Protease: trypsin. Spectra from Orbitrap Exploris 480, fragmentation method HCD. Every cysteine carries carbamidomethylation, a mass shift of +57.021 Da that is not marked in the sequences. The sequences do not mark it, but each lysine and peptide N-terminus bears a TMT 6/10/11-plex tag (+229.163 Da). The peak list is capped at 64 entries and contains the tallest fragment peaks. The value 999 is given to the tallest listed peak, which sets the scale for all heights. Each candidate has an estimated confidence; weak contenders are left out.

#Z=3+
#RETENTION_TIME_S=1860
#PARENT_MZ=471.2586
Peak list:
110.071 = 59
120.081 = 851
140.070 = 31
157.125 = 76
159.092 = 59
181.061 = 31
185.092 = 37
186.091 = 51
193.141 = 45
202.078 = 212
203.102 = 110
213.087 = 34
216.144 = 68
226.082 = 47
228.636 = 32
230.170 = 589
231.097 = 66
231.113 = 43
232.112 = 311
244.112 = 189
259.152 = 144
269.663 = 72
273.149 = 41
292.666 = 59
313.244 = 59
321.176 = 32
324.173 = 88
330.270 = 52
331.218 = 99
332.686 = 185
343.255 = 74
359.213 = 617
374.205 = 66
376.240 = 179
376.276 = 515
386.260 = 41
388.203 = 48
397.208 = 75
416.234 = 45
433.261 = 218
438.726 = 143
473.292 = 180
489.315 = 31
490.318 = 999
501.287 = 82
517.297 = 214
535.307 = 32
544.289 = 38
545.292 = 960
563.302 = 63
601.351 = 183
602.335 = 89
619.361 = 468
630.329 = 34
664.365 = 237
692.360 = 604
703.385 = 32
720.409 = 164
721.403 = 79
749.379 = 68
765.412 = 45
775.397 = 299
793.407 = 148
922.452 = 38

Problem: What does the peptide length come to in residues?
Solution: 7 residues long.

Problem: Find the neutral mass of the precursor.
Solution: 1410.754 Da, calculated as (m/z − 1.00728) × 3.

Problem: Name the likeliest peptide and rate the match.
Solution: EWFTENK - firm

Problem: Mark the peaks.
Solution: imm F 120.081, imm W 159.092, internal TE-CO 203.102, internal TE-H2O 213.087, intact tag 230.170, internal TE 231.097, a(1) 331.218, b(1) 359.213, y(1) 376.276, y(2)-NH3 473.292, y(2) 490.318, a(2) 517.297, b(2) 545.292, y(3)-H2O 601.351, y(3)-NH3 602.335, y(3) 619.361, a(3) 664.365, b(3) 692.360, y(4)-NH3 703.385, y(4) 720.409, a(4) 765.412, b(4)-H2O 775.397, b(4) 793.407, b(5) 922.452